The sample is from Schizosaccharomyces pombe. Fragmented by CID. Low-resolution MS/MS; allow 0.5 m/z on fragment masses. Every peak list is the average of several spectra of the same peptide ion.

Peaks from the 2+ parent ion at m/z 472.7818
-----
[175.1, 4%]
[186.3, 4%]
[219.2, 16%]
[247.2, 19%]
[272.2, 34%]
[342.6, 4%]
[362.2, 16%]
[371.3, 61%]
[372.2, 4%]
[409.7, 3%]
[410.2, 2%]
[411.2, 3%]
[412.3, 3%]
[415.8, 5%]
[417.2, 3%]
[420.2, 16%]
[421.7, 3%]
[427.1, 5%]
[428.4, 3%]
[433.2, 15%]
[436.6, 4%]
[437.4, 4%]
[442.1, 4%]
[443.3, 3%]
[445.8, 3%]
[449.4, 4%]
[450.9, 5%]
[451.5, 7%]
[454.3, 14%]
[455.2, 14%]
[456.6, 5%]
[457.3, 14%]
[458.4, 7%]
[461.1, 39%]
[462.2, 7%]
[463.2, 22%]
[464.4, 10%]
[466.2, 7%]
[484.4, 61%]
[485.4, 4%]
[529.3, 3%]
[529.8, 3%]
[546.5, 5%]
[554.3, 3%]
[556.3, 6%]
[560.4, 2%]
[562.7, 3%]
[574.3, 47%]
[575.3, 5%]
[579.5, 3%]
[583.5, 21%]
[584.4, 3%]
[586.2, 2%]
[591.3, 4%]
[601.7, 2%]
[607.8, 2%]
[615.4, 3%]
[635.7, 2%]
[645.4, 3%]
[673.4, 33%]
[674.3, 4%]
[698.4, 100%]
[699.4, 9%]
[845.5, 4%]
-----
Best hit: VFDVLVPR (high, 99%)
Mods: none; Explained intensity: 62%; Bonds covered: 7 of 7; Species: Schizosaccharomyces pombe; Order not shown by the fragments: none
Peak identities:
698.4,y6
484.4,y4
371.3,y3
574.3,b5
272.2,y2
673.4,b6
583.5,y5
247.2,b2
362.2,b3
219.2,a2
699.4,y6 13C
556.3,b5-18
575.3,b5 13C
485.4,y4 13C
845.5,y7
372.2,y3 13C
674.3,b6 13C
175.1,y1
584.4,y5 13C
645.4,a6